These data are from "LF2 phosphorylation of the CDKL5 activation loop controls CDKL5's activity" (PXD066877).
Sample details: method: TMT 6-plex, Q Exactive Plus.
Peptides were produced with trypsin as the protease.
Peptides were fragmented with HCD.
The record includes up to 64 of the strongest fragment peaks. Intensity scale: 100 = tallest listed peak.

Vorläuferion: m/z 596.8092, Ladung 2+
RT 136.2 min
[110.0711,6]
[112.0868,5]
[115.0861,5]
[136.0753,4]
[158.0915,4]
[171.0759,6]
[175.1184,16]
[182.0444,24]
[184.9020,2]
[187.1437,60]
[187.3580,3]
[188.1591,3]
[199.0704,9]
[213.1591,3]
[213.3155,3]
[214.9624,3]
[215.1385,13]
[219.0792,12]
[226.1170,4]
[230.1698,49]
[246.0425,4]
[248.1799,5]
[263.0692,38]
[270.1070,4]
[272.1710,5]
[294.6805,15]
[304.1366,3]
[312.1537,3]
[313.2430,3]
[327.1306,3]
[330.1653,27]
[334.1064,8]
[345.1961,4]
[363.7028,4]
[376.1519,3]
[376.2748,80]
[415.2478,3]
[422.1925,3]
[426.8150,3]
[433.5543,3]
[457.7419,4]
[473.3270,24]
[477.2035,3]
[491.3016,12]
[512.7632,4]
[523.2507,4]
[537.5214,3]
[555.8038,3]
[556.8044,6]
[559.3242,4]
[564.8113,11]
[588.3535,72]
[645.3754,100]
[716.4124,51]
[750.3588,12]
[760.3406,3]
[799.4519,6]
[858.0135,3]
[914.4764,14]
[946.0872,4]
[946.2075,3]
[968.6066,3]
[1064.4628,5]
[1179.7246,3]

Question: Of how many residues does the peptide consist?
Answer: 9 residues.

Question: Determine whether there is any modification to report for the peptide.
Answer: Yes, it bears oxidation on M4 and a TMT 6/10/11-plex tag on K9.

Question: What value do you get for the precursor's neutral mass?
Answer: M = (m/z − 1.00728) × 2 = 1191.604 Da.

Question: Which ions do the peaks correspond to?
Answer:
376.27,y1
491.30,y2
588.35,y3
645.38,y4
716.41,y5
215.14,b2
330.17,b3
477.20,b4
799.45,y6-CH4SO
914.48,y7-CH4SO
312.15,b3-H2O
187.14,a2
564.81,precursor-CH4SO++
219.08,int M[Oxidation]A
226.12,int AGP
263.07,int DM[Oxidation]
270.11,int GPD
334.11,int DM[Oxidation]A
376.15,int LDM[Oxidation]
230.17,tag ion

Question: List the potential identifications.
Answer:
1) TLDM[Oxidation]AGPDK[TMT6plex] | 0.99

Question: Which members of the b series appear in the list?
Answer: b2, b3 and b4.